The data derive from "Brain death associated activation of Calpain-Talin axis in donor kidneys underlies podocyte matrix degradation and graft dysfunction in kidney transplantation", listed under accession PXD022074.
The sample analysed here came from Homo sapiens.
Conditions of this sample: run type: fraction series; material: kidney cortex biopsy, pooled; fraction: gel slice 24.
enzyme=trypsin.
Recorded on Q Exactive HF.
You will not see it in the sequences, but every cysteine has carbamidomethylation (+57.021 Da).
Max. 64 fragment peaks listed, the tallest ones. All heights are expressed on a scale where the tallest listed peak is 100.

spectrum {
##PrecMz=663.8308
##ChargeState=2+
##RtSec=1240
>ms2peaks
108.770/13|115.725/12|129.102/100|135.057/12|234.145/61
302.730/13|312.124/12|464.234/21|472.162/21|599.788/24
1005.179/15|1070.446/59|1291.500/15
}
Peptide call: KKGDGYVDTESK (prob. 0.90)
Molecular formula: C56H91N15O22; Calculated monoisotopic mass: 1325.6463 Da; Error: +0.6 ppm; Intensity explained: 70%; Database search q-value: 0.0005; Organism: Homo sapiens; Precursor neutral mass: 1325.647 Da; Order taken from the database: G3-D8, T9-E10, S11-K12
Peaks accounted for: {"y2": 234.145, "y4": 464.234, "y10": 1070.446, "y11^2": 599.788, "y1-H2O": 129.102}